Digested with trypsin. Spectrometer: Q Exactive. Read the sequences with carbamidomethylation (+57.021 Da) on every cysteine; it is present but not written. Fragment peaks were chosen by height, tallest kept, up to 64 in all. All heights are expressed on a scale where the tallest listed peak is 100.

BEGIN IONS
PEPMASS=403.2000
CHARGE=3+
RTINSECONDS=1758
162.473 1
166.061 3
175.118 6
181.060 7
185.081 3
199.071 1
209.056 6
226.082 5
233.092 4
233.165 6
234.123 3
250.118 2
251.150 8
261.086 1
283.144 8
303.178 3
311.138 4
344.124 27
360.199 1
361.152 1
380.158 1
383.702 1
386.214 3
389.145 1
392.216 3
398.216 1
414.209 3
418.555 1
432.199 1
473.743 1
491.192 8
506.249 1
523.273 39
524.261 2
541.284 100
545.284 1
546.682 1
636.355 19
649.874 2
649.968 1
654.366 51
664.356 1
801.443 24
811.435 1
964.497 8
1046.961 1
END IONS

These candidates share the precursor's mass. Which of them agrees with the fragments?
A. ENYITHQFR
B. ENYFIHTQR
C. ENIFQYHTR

Answer: B, ENYFIHTQR. The matched b and y ions number 3 for A, 6 for B and 2 for C.

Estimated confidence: almost certain
Interpreted peaks: y(1) (175.118), b(2)-H2O (226.082), int IH (251.150), int YF-CO (283.144), y(2) (303.178), int YF (311.138), y(3)-H2O (386.214), b(3)-H2O (389.145), y(6)-H2O 2+ (392.216), int FIH (398.216), y(7)-H2O 2+ (473.743), y(4)-H2O (523.273), y(4)-NH3 (524.261), y(4) (541.284), y(5)-H2O (636.355), y(5) (654.366), y(6) (801.443), y(7) (964.497)